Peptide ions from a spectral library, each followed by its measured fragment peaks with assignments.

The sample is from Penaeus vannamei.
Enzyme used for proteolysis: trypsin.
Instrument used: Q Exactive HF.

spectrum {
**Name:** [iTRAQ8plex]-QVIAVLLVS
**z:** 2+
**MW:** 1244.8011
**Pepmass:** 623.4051
| Peak m/z | norm. int. | Annotation |
| ----- | ----- | ----- |
| 110.071 | 868 |  |
| 136.075 | 847 |  |
| 141.093 | 399 |  |
| 143.102 | 468 |  |
| 145.099 | 606 |  |
| 147.110 | 395 |  |
| 156.076 | 353 |  |
| 157.096 | 219 |  |
| 158.081 | 255 |  |
| 159.104 | 346 |  |
| 160.087 | 349 |  |
| 163.111 | 411 |  |
| 175.119 | 465 |  |
| 201.181 | 1000 |  |
| 203.183 | 585 |  |
| 205.189 | 296 |  |
| 219.192 | 794 |  |
| 221.194 | 394 |  |
| 223.200 | 279 |  |
| 239.094 | 307 |  |
| 253.078 | 389 |  |
| 305.207 | 515 |  |
| 323.217 | 498 |  |
| 360.248 | 516 |  |
| 404.277 | 264 |  |
| 419.250 | 903 |  |
| 420.234 | 538 |  |
| 431.283 | 596 | y4 |
| 451.313 | 461 |  |
| 475.317 | 293 |  |
| 484.281 | 348 |  |
| 504.336 | 208 |  |
| 530.355 | 385 | y5 |
| 532.333 | 472 | b2 |
| 601.391 | 435 | y6 |
| 645.421 | 290 | b3 |
| 714.475 | 465 | y7 |
| 716.462 | 300 | b4 |
| 941.604 | 388 |  |
| 1103.705 | 336 |  |
}
Conf.: highly likely, 90%

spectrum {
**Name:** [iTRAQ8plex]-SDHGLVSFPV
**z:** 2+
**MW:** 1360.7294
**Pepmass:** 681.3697
| Peak m/z | norm. int. | Annotation |
| ----- | ----- | ----- |
| 110.071 | 213 | H immonium |
| 136.075 | 132 |  |
| 141.093 | 101 |  |
| 143.099 | 71 |  |
| 145.099 | 125 |  |
| 147.109 | 108 |  |
| 163.111 | 72 |  |
| 175.119 | 162 |  |
| 201.182 | 199 |  |
| 203.183 | 147 |  |
| 205.190 | 68 |  |
| 215.139 | 1000 | y2 |
| 219.192 | 182 |  |
| 221.194 | 94 |  |
| 227.101 | 63 |  |
| 244.129 | 174 |  |
| 253.078 | 91 |  |
| 305.207 | 119 | tag ion |
| 322.666 | 77 |  |
| 323.217 | 80 |  |
| 351.175 | 624 |  |
| 393.720 | 217 |  |
| 404.276 | 62 |  |
| 407.717 | 449 | b5²⁺ |
| 418.293 | 109 |  |
| 420.235 | 112 |  |
| 421.253 | 64 |  |
| 443.254 | 74 |  |
| 451.314 | 188 |  |
| 457.251 | 169 | b6²⁺ |
| 491.763 | 519 | b7-H2O²⁺ |
| 500.767 | 115 | b7²⁺ |
| 507.264 | 154 | b2 |
| 582.317 | 108 |  |
| 644.326 | 65 | b3 |
| 701.345 | 129 | b4 |
| 786.437 | 69 | a5 |
| 814.430 | 142 | b5 |
| 913.505 | 75 | b6 |
| 982.522 | 141 | b7-H2O |
}
Conf.: almost certain, 99%

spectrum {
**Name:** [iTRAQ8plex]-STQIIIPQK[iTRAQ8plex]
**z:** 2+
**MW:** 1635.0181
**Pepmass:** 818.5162
| Peak m/z | norm. int. | Annotation |
| ----- | ----- | ----- |
| 141.093 | 278 |  |
| 143.100 | 207 |  |
| 143.109 | 208 |  |
| 145.099 | 410 |  |
| 145.111 | 112 |  |
| 147.110 | 259 |  |
| 160.088 | 155 |  |
| 163.111 | 222 |  |
| 174.131 | 124 |  |
| 175.119 | 228 |  |
| 188.110 | 109 |  |
| 201.182 | 801 |  |
| 203.183 | 303 |  |
| 219.192 | 606 |  |
| 221.194 | 173 |  |
| 305.208 | 294 |  |
| 350.224 | 572 |  |
| 362.231 | 147 |  |
| 374.230 | 133 |  |
| 376.242 | 127 |  |
| 388.246 | 178 |  |
| 392.241 | 200 | b1 |
| 406.258 | 173 |  |
| 451.315 | 419 | y1 |
| 452.275 | 180 |  |
| 581.317 | 151 |  |
| 603.340 | 112 | b3-H2O |
| 621.347 | 418 | b3 |
| 676.427 | 1000 | y3 |
| 706.428 | 165 |  |
| 714.500 | 206 |  |
| 716.395 | 152 |  |
| 734.430 | 500 | b4 |
| 789.504 | 154 | y4 |
| 791.503 | 193 |  |
| 801.424 | 146 |  |
| 847.516 | 575 | b5 |
| 902.597 | 111 | y5 |
| 960.602 | 378 | b6 |
| 1331.814 | 126 |  |
}
Conf.: almost certain, 99%

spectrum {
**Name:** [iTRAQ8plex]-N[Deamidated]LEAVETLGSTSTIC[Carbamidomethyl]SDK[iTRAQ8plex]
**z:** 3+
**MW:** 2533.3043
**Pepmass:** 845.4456
| Peak m/z | norm. int. | Annotation |
| ----- | ----- | ----- |
| 110.072 | 207 |  |
| 136.076 | 163 |  |
| 143.099 | 213 |  |
| 145.099 | 322 |  |
| 163.111 | 138 |  |
| 171.076 | 210 |  |
| 187.144 | 128 |  |
| 201.182 | 558 |  |
| 203.184 | 146 |  |
| 213.087 | 214 |  |
| 219.192 | 652 |  |
| 253.078 | 127 |  |
| 305.209 | 293 | tag ion |
| 323.218 | 123 |  |
| 367.203 | 196 |  |
| 416.738 | 262 |  |
| 420.237 | 493 | b1 |
| 451.315 | 798 | y1 |
| 481.260 | 217 |  |
| 522.778 | 380 |  |
| 531.783 | 348 |  |
| 533.322 | 137 | b2 |
| 566.343 | 218 | y2 |
| 579.319 | 336 |  |
| 616.836 | 163 |  |
| 653.375 | 494 | y3 |
| 662.364 | 273 | b3 |
| 733.401 | 600 | b4 |
| 778.391 | 131 | y12-H2O²⁺ |
| 813.406 | 1000 | y4 |
| 832.470 | 625 | b5 |
| 926.490 | 305 | y5 |
| 961.513 | 533 | b6 |
| 992.482 | 254 |  |
| 1027.539 | 232 | y6 |
| 1044.552 | 468 | b7-H2O |
| 1062.561 | 396 | b7 |
| 1114.570 | 185 | y7 |
| 1175.641 | 169 | b8 |
| 1232.667 | 174 | b9 |
}
Conf.: almost certain, 99%